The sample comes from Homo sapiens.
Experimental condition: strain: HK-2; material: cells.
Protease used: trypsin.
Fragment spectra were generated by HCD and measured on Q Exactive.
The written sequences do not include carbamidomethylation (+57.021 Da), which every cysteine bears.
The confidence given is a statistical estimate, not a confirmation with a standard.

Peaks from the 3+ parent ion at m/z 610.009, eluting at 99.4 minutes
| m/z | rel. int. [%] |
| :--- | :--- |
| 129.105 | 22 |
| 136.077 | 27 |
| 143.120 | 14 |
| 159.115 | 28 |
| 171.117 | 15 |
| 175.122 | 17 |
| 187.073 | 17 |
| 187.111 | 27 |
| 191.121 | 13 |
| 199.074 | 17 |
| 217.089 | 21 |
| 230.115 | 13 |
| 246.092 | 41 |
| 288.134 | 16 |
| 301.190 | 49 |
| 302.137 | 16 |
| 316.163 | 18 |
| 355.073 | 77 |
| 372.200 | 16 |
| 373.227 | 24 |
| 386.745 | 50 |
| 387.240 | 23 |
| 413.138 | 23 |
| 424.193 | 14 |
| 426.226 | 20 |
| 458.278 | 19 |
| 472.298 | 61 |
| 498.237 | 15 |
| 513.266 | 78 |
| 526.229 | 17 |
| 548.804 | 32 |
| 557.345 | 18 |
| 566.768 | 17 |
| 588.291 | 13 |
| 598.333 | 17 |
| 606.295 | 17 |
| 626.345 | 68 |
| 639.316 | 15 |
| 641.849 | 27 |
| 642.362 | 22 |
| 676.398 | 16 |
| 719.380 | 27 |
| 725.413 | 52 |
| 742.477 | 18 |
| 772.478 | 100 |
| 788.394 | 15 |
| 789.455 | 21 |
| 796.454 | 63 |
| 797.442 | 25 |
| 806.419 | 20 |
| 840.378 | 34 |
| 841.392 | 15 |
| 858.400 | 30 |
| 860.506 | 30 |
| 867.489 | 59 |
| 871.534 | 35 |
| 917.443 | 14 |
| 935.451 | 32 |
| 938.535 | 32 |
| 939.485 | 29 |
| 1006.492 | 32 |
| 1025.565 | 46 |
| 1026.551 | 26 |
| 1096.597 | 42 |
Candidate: QDEGLLSDVVPFKVPGK - low
Precursor neutral mass: 1827.005 Da
Fragment ions:
y3	301.190
y7	772.478
y7++	386.745
y8	871.534
b8	858.400
y1-H2O	129.105
y2-NH3	187.111
b4-NH3	413.138
b5-NH3	526.229
b6-NH3	639.316
b8-H2O	840.378